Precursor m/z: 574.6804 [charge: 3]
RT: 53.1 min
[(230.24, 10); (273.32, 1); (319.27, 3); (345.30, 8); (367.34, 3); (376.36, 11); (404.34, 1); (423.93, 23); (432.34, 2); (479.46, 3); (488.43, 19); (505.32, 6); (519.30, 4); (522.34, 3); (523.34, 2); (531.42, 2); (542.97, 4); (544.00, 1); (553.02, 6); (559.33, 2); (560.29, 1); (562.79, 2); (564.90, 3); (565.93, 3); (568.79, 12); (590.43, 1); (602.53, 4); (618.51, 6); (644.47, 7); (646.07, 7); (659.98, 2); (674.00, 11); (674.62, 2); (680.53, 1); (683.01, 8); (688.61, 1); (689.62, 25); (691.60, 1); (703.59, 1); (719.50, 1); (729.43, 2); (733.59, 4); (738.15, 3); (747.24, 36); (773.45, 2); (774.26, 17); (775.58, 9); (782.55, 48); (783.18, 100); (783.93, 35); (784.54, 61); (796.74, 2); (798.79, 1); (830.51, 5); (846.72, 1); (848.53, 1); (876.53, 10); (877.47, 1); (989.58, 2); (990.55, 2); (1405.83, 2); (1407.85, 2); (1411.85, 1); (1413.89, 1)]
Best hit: [TMT6plex]-DSSVEELK[TMT6plex]K[TMT6plex] (firm)
Calculated mass: 1721.0180 Da
Error: +0.8 ppm
Bond coverage: 8 of 8
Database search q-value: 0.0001
Species: Homo sapiens
Neutral mass: 1721.019 Da
Order not shown by the fragments: none
Peaks accounted for: 345.30 is b_1+ | 367.34 is y_2++ | 376.36 is y_1+ | 423.93 is y_3++ | 432.34 is b_2+ | 479.46 is y_4-H2O++ | 488.43 is y_4++ | 519.30 is b_3+ | 553.02 is y_5++ | 568.79 is precursor-H2O+++ | 602.53 is y_6++ | 618.51 is b_4+ | 646.07 is y_7++ | 674.00 is b_8++ | 689.62 is y_8++ | 733.59 is y_2+ | 846.72 is y_3+ | 876.53 is b_6+ | 877.47 is b_6+ 13C | 989.58 is b_7+ | 990.55 is b_7+ 13C

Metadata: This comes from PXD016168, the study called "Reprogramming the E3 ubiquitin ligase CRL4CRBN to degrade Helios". Organism(s): Homo sapiens. Experimental condition: run type: fraction series; strain: Jurkat; material: cells; health: T-cell acute lymphoblastic leukemia cell line; time: 4 hours; tmt channels: vehicle (DMSO) x3, ALV1 1 µM, ALV2 1 µM; fraction: 19. Digestion of the proteins employed trypsin. Instrument and fragmentation method: Orbitrap Fusion Lumos, CID. Fragment tolerance: 0.5 m/z.